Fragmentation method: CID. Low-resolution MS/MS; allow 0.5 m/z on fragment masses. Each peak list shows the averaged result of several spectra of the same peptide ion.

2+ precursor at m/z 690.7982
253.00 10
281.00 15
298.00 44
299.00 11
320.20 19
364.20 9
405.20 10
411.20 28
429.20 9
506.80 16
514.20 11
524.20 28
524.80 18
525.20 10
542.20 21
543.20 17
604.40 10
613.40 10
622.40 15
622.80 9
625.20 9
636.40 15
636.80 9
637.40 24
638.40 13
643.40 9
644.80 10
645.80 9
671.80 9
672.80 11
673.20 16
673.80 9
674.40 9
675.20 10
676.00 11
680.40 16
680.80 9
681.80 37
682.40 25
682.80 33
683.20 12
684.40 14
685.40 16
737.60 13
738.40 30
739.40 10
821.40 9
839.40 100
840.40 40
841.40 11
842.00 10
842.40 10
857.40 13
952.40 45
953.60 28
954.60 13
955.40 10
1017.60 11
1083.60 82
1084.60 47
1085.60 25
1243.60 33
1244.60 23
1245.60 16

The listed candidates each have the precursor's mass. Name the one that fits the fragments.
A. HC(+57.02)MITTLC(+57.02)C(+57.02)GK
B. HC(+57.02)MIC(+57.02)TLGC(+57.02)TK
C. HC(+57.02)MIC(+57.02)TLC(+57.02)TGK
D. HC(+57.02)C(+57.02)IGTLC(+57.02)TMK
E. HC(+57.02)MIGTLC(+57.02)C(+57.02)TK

The answer is A. Looking at matched b and y ions, we get 15 for A, 8 for B, 8 for C, 7 for D and 9 for E.

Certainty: 99%
What each peak is:
298.00 → b2
364.20 → y3
411.20 → b3-H2O
429.20 → b3
514.20 → a4
524.20 → y4 or b4-H2O
542.20 → b4
622.40 → y10²⁺
625.20 → b5-H2O
637.40 → y5
638.40 → y5 13C
643.40 → b5
681.80 → precursor-H2O²⁺
738.40 → y6
739.40 → y6 13C
821.40 → y7-H2O
839.40 → y7
840.40 → y7 13C
857.40 → b7
952.40 → y8
953.60 → y8 13C
1017.60 → b8
1083.60 → y9
1084.60 → y9 13C
1243.60 → y10
1244.60 → y10 13C